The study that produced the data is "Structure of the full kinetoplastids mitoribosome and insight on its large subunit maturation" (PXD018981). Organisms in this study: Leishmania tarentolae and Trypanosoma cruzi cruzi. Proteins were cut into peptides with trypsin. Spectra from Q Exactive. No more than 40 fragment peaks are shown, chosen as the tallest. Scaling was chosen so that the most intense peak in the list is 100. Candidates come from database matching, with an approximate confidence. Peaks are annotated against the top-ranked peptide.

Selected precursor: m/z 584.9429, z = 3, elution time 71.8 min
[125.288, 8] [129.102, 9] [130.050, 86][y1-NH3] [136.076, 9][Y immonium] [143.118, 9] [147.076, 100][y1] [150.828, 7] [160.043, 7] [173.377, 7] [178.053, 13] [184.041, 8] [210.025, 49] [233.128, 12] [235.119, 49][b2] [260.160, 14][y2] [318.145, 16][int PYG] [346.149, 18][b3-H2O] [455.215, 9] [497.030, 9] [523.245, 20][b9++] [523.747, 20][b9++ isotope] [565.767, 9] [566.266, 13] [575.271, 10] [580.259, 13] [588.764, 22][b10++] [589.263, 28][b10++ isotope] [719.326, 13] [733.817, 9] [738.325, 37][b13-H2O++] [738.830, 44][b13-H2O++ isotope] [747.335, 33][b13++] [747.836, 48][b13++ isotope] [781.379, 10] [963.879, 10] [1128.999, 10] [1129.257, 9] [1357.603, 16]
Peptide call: HPEEGPRQNMPYGLQ, probability 0.90
Modified residues: none
Elemental formula: C75H113N23O24S
Theoretical neutral mass: 1751.8050 Da
Bonds covered: 5 of 14
Neutral mass: 1751.807 Da